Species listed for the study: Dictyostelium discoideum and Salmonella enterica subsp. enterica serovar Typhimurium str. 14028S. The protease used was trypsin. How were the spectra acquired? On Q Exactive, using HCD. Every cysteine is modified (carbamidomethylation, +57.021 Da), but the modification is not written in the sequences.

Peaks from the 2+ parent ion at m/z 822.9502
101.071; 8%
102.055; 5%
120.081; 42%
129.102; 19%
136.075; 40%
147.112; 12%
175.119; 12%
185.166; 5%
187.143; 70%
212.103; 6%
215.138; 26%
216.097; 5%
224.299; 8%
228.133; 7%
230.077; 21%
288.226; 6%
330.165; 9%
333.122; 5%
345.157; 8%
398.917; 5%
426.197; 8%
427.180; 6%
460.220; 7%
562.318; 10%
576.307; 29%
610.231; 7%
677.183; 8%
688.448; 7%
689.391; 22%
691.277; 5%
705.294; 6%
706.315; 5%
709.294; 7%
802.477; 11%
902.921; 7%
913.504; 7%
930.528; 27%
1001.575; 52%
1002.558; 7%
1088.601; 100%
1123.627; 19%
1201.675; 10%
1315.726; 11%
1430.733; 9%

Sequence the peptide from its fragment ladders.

The precursor has m/z 822.9502 and charge 2+, which gives a neutral mass of 1643.886 Da.

Take water plus a proton (19.018) as the start and read the y series from the C-terminus:
y1 175.119: +156.101 = R
y ion 576.307: +401.188 = residues left unassigned
y ion 689.391: +113.084 = L/I
y ion 802.477: +113.086 = L/I
y ion 930.528: +128.051 = Q
y ion 1001.575: +71.047 = A
y ion 1088.601: +87.026 = S
y ion 1201.675: +113.074 = L/I
y ion 1315.726: +114.051 = N
Remainder from the last y ion to MH+: 329.17 = residues left unassigned

Take a proton (1.007) as the start and read the b series from the N-terminus:
b2 215.138: +214.131 = a gap, perhaps L/I + T
b3 330.165: +115.027 = D

Result: <214.131>DNLSAQLL<401.188>R, incomplete where a mass is shown. Each L may be isoleucine.

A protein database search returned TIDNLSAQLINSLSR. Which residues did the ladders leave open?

214.131 Da is TI, whose residues add up to 214.132.
401.188 Da is NSLS, whose residues add up to 401.191.
The whole peptide comes to 1643.884 Da, against 1643.886 measured.

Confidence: near certain, 99%
Assigned peaks: y1 (175.119), y5 (576.307), y6 (689.391), y7 (802.477), y8 (930.528), y9 (1001.575), y10 (1088.601), y11 (1201.675), y12 (1315.726), b2 (215.138), b3 (330.165), y8-NH3 (913.504), b4-H2O (426.197), b4-NH3 (427.180), a2 (187.143), internal-NL (228.133), internal-DN (230.077), Q immonium (101.071)